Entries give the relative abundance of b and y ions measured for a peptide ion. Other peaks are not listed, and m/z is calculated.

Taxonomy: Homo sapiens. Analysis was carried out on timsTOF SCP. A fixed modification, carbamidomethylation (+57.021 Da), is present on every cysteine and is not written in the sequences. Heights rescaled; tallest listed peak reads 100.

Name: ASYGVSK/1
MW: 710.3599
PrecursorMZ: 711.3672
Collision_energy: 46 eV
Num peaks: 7
322.140 41 b3
333.213 42 y3
379.161 45 b4
390.235 65 y4
478.230 15 b5
553.298 100 y5
565.262 32 b6

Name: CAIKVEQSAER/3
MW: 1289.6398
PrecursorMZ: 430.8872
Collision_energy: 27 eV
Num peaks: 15
237.131 93 b4++
345.159 86 b3
375.199 82 y3
462.231 75 y4
473.254 51 b4
473.751 94 y8++
530.293 100 y9++
565.812 60 y10++
572.323 53 b5
590.289 67 y5
701.365 48 b6
719.332 84 y6
818.400 65 y7
829.424 49 b7
946.495 53 y8

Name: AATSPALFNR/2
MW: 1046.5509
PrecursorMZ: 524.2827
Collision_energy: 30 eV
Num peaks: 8
244.129 23 b3
289.162 20 y2
436.230 14 y3
549.314 32 y4
620.352 25 y5
717.404 100 y6
804.436 23 y7
905.484 10 y8

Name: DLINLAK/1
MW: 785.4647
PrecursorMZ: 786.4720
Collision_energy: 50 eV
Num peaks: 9
229.118 47 b2
331.234 75 y3
342.202 85 b3
445.277 100 y4
456.245 84 b4
558.361 53 y5
569.329 49 b5
640.366 70 b6
671.445 49 y6

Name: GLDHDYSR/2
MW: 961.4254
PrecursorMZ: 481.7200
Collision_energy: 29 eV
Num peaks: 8
262.151 92 y2
423.199 81 b4
425.214 100 y3
538.226 18 b5
540.241 79 y4
677.300 62 y5
788.321 41 b7
792.327 40 y6

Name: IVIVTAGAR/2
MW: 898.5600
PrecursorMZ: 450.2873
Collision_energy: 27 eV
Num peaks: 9
213.160 6 b2
303.178 16 y3
326.244 22 b3
374.215 23 y4
475.262 73 y5
526.360 15 b5
574.331 100 y6
687.415 77 y7
786.483 7 y8